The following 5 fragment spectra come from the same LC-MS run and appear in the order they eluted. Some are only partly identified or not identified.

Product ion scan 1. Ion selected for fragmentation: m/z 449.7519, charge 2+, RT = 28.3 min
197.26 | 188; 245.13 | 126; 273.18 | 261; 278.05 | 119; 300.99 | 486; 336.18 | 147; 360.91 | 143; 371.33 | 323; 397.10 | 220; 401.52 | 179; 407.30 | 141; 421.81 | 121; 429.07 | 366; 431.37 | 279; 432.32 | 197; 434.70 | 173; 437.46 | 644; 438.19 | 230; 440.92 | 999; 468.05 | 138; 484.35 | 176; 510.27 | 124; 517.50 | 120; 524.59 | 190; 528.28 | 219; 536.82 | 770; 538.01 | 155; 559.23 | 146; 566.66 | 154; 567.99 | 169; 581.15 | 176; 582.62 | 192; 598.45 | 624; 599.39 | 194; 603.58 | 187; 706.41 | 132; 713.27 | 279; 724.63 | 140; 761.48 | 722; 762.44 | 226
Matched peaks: 371.33 (y3); 484.35 (y4); 598.45 (y5); 761.48 (y6); 300.99 (b2); 528.28 (b4); 510.27 (b4-H2O); 706.41 (b6-H2O); 273.18 (a2); 440.92 (p-H2O^2); 599.39 (y5 13C); 762.44 (y6 13C)
Candidate sequences:
1. HYNIPVR (confidence 85%)
Molecular formula: C41H63N13O10
Monoisotopic mass: 897.4821 Da
Intensity explained: 42%
Protein match: Ubiquitin thioesterase otulin (OTULIN, Q96BN8)
Taxon: Homo sapiens
Residues whose order the peaks leave open: P5-R7

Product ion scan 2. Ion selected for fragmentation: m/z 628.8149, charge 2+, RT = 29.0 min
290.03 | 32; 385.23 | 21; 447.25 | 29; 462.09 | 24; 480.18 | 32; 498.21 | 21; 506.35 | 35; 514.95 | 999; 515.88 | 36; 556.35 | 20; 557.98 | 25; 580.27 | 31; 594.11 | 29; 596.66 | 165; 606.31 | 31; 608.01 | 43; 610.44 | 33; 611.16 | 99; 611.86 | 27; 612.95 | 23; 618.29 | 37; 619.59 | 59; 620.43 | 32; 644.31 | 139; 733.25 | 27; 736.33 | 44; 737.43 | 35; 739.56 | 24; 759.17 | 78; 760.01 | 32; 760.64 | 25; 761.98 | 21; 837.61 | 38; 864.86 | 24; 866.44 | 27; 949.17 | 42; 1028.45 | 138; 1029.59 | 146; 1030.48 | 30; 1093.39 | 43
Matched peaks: 290.03 (y2); 644.31 (y6); 759.17 (y7); 1028.45 (y10); 514.95 (y10^2); 498.21 (b5); 480.18 (b5-H2O); 760.01 (y7 13C)
Candidate sequences:
1. EVPTADPTGVDR (confidence 90%)
Molecular formula: C52H85N15O21
Monoisotopic mass: 1255.6044 Da
Intensity explained: 53%
Protein match: Protein LRATD2 (LRATD2, Q96KN1)
Taxon: Homo sapiens
Residues whose order the peaks leave open: E1-V2, P3-A5, P7-V10, D11-R12

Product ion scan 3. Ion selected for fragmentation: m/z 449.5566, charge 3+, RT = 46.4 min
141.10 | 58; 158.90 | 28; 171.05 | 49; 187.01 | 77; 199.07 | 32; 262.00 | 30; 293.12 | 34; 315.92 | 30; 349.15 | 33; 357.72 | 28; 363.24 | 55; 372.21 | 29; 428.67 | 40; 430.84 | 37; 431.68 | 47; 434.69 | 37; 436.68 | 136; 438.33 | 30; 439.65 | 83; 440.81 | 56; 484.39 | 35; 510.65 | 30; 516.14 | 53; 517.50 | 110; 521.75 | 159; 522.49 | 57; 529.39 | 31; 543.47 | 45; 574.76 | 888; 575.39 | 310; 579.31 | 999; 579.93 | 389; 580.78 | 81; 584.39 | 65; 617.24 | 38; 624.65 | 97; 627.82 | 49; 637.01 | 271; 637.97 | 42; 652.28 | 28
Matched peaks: 517.50 (y5); 187.01 (b2); 436.68 (y9-NH3^2 or y9-H2O^2)
Candidate sequences:
1. DAEAAEATAEGALK (confidence 60%)

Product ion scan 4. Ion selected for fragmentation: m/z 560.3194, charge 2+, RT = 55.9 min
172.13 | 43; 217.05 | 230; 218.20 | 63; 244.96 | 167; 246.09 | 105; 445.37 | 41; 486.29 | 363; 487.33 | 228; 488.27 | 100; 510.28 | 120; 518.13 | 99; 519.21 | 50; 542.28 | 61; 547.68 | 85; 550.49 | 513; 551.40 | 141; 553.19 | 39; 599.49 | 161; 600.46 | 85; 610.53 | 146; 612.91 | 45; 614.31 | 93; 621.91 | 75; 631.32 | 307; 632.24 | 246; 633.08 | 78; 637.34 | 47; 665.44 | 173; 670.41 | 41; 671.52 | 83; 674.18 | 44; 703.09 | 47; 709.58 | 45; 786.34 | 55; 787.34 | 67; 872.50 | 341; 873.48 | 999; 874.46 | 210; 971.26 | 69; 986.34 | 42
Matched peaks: 246.09 (y2); 873.48 (y8); 488.27 (b4); 787.34 (b7); 874.46 (b8); 614.31 (y6-H2O)
Candidate sequences:
1. M(+15.99)VQIVISSAR (confidence 90%)
Molecular formula: C47H86N14O15S
Monoisotopic mass: 1118.6118 Da
Intensity explained: 26%
Protein match: Chromosome transmission fidelity protein 8 homolog (CHTF8, P0CG13)
Taxon: Homo sapiens
Residues whose order the peaks leave open: M1-V2, Q3-I4, V5-S7, A9-R10

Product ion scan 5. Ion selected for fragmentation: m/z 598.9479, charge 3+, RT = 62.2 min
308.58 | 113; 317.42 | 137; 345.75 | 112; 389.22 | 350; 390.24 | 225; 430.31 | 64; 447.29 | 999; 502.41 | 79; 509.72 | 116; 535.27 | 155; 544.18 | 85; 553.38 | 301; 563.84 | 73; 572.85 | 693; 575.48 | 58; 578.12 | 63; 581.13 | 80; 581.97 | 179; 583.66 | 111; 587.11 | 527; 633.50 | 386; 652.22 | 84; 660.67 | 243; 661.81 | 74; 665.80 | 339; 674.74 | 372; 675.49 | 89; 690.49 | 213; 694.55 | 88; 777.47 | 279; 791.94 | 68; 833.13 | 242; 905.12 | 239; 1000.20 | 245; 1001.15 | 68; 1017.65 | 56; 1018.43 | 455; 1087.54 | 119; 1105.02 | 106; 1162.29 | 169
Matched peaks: 430.31 (y4); 660.67 (y6); 553.38 (y11^2); 581.97 (y12^2); 633.50 (b7); 317.42 (b7^2); 690.49 (b8); 674.74 (b15-H2O^2); 661.81 (y6 13C)
Candidate sequences:
1. TGTTGQSGAESGTTEPSAR (confidence 80%)
2. ETSM(+15.99)TEPSEPGSKAEAK (confidence 10%)
The evidence is split between these peptides.

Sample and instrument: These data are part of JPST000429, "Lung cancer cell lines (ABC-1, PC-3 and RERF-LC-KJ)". Organism(s): Homo sapiens. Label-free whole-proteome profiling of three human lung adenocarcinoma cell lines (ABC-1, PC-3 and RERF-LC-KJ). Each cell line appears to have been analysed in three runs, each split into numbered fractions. Sample details: strain: RERF-LC-KJ; material: cells; health: lung adenocarcinoma. Digestion of the proteins employed trypsin. MS/MS on LTQ Orbitrap, fragmentation by CID. Fragment masses are of low resolution, good to about 0.5 m/z.